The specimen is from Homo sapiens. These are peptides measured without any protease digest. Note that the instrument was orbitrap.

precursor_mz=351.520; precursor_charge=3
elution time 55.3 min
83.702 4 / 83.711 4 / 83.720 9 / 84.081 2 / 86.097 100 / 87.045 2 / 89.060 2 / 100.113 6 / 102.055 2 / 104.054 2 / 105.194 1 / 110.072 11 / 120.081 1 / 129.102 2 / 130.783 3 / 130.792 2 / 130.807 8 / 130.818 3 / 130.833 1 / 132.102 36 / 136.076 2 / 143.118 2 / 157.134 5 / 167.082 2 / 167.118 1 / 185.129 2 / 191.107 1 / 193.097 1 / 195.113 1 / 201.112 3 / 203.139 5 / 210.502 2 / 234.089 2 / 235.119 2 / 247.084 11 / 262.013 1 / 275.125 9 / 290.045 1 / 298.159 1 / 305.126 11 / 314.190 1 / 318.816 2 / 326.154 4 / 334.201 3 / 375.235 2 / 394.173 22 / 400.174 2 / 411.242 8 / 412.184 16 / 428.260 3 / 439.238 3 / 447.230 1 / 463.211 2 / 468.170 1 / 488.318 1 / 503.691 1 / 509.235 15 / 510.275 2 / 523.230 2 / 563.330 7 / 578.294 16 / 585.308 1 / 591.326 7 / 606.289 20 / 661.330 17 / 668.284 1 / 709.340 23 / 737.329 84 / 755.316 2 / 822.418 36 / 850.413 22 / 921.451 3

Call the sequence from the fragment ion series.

The precursor ion at m/z 351.520 carries charge 3+, so its neutral mass is 1051.538 Da.

Starting from a proton (1.007), the b series reads from the N-terminus:
b2 275.125: +274.118 = maybe H + H
b3 412.184: +137.059 = H
b4 509.235: +97.051 = P
b5 606.289: +97.054 = P
b6 737.329: +131.040 = M
b7 850.413: +113.084 = L/I
b8 921.451: +71.038 = A
End of the b ladder to MH+ - H2O: 113.08 = L/I

From these steps alone: [274.118]HPPMLAL. Each L may be isoleucine.

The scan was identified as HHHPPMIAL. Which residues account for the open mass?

274.118 = HH (calculated 274.118)
Whole peptide: calculated 1051.539 Da, measured 1051.538.

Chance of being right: 99%
Fragment annotation: immonium L/I 86.097 | immonium M 104.054 | immonium H 110.072 | y1 132.102 | int PP-28 167.118 | y2-18 185.129 | int PP 195.113 | y2 203.139 | int HP 235.119 | b2 275.125 | int PPM 326.154 | b3-18 394.173 | b3 412.184 | int PPMI 439.238 | int HPPM 463.211 | b4 509.235 | int PPMIA 510.275 | a5 578.294 | b5 606.289 | a6 709.340 | b6 737.329 | a7 822.418 | b7 850.413 | b8 921.451